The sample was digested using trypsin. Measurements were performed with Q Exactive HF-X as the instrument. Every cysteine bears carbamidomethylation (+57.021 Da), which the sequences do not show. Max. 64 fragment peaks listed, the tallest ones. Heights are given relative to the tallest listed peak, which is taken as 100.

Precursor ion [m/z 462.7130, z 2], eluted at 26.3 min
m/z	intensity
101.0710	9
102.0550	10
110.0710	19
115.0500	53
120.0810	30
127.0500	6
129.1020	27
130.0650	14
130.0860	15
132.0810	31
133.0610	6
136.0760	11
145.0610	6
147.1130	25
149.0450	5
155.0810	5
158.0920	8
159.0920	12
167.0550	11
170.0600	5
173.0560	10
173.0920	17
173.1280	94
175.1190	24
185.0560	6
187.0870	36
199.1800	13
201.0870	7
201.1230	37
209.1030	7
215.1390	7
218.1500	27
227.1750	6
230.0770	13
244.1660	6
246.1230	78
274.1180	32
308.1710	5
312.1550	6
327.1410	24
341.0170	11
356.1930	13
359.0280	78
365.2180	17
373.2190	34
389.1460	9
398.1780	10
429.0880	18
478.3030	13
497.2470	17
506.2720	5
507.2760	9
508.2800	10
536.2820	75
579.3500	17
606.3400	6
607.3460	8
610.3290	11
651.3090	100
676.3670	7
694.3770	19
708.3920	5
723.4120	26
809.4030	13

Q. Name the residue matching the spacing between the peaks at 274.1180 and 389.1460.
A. The residue matching the gap of 115.0280 is aspartate (D), residue mass 115.0269.

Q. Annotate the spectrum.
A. 136.0760 (Imm-Y) | 158.0920 (y1-NH3) | 159.0920 (Imm-W) | 175.1190 (y1) | 246.1230 (a2) | 274.1180 (b2) | 356.1930 (y3-NH3) | 373.2190 (y3) | 389.1460 (b3) | 536.2820 (y4) | 651.3090 (y5)

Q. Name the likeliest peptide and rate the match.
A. SWDYPTR [90%]
Looks chimeric with: GGDDTLFAK (2+), giving 115.0500 (b2) | 147.1130 (y1) | 218.1500 (y2) | 230.0770 (b3) | 365.2180 (y3) | 478.3030 (y4) | 579.3500 (y5) | 694.3770 (y6) | 809.4030 (y7)